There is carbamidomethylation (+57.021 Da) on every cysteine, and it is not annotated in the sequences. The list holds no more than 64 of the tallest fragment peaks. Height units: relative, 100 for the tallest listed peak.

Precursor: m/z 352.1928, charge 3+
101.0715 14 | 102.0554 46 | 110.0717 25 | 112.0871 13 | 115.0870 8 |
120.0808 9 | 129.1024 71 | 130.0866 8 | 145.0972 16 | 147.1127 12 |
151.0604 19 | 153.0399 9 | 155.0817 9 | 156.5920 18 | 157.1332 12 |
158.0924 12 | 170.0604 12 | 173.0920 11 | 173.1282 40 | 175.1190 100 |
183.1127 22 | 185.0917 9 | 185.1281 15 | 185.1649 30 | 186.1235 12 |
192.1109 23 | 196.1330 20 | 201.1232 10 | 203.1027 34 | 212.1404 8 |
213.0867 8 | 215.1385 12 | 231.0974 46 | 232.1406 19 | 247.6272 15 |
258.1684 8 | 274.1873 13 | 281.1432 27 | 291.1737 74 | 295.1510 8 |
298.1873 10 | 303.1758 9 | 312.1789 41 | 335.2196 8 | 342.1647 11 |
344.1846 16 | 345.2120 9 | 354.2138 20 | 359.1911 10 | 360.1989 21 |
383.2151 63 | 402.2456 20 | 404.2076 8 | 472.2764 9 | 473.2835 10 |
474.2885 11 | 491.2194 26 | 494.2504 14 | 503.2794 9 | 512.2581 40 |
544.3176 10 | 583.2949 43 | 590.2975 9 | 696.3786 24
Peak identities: y1+ 175.1190 | y2+ 312.1789 | y2++ 156.5920 | y3+ 383.2151 | y3++ 192.1109 | y4+ 512.2581 | y5+ 583.2949 | y6+ 696.3786 | b3+ 359.1911 | b4+ 472.2764 | y1-NH3+ 158.0924 | y2-NH3+ 295.1510 | y4-H2O+ 494.2504 | y4-H2O++ 247.6272 | y7-H2O++ 404.2076 | b2-H2O+ 212.1404 | b3-NH3+ 342.1647 | int(TEL) 344.1846 | imm. E 102.0554 | imm. H 110.0717 | imm. R-NH3 112.0871
Suggested sequence: KTELAEAHR
Estimated confidence: 0.99
Modified residues: none | Molecular formula: C44H75N15O15 | Share of listed intensity explained: 41% | Protein: cGMP-dependent protein kinase (CHLRE_12g493250v5, A8JDQ7) | Residues: 688-696 | Organism: Chlamydomonas reinhardtii

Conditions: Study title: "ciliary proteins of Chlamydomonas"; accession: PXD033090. Material from Chlamydomonas reinhardtii was analysed. Recorded for this sample: strain: 21gr (CC-1690, mt+); genotype: wild type; material: cilia. Protease for the digest: trypsin. Spectra were recorded on Q Exactive HF using HCD fragmentation.